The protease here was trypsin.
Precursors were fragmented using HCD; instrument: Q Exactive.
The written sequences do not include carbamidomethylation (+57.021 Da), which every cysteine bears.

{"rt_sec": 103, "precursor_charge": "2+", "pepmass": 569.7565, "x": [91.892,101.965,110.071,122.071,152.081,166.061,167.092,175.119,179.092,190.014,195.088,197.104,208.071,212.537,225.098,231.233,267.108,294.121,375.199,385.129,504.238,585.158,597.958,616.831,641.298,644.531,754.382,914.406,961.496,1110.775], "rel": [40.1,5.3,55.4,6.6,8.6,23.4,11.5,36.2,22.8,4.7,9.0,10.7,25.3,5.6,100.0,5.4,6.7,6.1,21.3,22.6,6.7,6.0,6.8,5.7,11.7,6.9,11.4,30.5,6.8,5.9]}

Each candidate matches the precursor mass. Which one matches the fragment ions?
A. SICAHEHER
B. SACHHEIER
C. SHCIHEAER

C, i.e. SHCIHEAER.

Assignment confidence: confident
Assigned peaks:
- 110.071: imm. H
- 175.119: y1
- 197.104: a2
- 225.098: b2
- 267.108: int HE
- 375.199: y3
- 385.129: b3
- 504.238: y4
- 641.298: y5
- 754.382: y6
- 914.406: y7